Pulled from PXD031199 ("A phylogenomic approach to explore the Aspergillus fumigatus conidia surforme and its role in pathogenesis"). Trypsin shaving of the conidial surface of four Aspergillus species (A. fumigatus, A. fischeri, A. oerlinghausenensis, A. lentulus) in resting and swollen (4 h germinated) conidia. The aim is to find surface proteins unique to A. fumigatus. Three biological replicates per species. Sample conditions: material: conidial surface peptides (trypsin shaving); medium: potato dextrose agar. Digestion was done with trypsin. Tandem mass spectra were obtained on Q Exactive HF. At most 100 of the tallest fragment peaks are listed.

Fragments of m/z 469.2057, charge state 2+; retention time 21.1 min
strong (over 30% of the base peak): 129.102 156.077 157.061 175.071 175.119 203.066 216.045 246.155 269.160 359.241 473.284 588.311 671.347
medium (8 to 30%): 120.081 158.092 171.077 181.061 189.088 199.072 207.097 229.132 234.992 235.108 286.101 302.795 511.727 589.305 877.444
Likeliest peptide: SDM[+15.9949]DNLAR
Confidence: near certain, 99%
Alternatives: none
PTMs: oxidation on M3; Precursor mass error: -0.3 ppm; Explained intensity: 53%; Backbone bonds with an ion: 6 of 7; Neutral mass: 936.397 Da
Assigned peaks: 158.092 [y1-17]; 175.071 [a2]; 175.119 [y1]; 203.066 [b2]; 229.132 [y2-17]; 246.155 [y2]; 286.101 [b3-64]; 359.241 [y3]; 473.284 [y4]; 588.311 [y5]; 671.347 [y6-64]